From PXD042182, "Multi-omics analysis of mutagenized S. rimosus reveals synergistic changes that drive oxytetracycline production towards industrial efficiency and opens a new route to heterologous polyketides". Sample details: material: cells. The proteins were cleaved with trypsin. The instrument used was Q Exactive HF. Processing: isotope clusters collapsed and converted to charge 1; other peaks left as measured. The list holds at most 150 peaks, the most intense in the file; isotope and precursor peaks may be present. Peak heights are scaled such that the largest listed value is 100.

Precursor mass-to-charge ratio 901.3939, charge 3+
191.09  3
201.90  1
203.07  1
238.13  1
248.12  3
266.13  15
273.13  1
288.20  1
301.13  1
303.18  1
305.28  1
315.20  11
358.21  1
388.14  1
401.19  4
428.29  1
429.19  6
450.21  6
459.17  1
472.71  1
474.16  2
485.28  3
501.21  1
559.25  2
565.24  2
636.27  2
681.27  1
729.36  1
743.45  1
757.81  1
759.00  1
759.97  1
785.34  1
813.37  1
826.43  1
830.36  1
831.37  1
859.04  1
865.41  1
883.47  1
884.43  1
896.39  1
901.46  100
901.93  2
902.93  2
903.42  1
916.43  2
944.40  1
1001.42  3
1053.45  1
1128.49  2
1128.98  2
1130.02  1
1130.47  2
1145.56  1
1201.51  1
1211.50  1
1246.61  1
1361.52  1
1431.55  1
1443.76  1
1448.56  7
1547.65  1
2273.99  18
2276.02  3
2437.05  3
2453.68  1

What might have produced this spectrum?
GAHYPASKDDLVSC[Carbamidomethyl]AEGNH[Carbamidomethyl]ADSGMR (probable, 90%)

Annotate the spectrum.
int. DS (203.07); a3 (238.13); b3-H2O (248.12); b3 (266.13); int. HY-CO (273.13); int. HY (301.13); a4 (401.19); b4 (429.19); y4 (450.21); y8^2+ (472.71); y9^2+ (501.21); y5 (565.24); y6 (636.27); y12^2+ (681.27); y7 (830.36); y8 (944.40); y9 (1001.42); y19^2+ (1053.45); y21-H2O^2+ (1128.49); y10 (1130.47); y11 (1201.51); y12 (1361.52); y13-NH3 (1431.55); y13 (1448.56); y14 (1547.65); y21 (2273.99); y22 (2437.05)

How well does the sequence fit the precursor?
The mass error is -0.4 ppm, as the calculated m/z is 901.3942.